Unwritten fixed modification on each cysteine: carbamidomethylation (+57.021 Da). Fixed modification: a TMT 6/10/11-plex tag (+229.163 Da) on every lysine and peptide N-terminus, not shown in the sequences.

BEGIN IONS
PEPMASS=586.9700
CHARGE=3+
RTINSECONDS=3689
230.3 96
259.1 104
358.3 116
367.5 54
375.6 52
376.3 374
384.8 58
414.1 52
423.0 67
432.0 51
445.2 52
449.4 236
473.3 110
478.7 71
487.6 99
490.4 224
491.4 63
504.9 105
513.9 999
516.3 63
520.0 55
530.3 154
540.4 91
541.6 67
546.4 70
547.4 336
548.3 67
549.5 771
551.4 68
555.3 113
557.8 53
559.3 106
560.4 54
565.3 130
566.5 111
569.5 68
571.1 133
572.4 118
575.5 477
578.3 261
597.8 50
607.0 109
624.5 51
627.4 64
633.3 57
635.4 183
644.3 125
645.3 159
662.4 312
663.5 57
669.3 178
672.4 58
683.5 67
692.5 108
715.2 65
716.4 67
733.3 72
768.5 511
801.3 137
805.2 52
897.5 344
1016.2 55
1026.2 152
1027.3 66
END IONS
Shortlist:
* YFEVEEADGNK 99%
Chemical formula: C73[13C]8H121N15[15N]2O26; Theoretical neutral mass: 1757.8878 Da; Mass error: +0.2 ppm; Cleavages seen: 9 of 10; From protein: Oxygen-dependent coproporphyrinogen-III oxidase, mitochondrial (CPOX, P36551); Location: 263-273; Protein's organism: Homo sapiens; Observed mass: 1757.888 Da
Fragment annotation: 358.3 [y5-H2O(2+) or y1-H2O], 367.5 [y5(2+)], 376.3 [y1], 432.0 [y6(2+)], 449.4 [b5(2+)], 473.3 [y2-NH3], 490.4 [y2], 491.4 [y2 13C], 504.9 [b6-H2O(2+)], 513.9 [b6(2+)], 530.3 [y3-NH3], 540.4 [b2], 547.4 [y3], 548.3 [y3 13C], 549.5 [b7(2+)], 597.8 [b8-H2O(2+)], 607.0 [b8(2+)], 635.4 [b9(2+)], 644.3 [y4-H2O], 645.3 [y4-NH3], 662.4 [y4], 663.5 [y4 13C], 669.3 [b3], 692.5 [b10(2+)], 716.4 [y5-NH3], 768.5 [b4], 897.5 [b5]

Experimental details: Organism of origin: Homo sapiens. Conditions of this sample: run type: fraction series; material: hiPSC-derived pancreatic endocrine cells and adult pancreatic islets (mixed in TMT pool); extract: basic pH reversed-phase peptide fraction. Peptides were generated by digestion with trypsin. Spectra were acquired by CID fragmentation; the instrument was Orbitrap Fusion. Fragment tolerance: 0.5 m/z.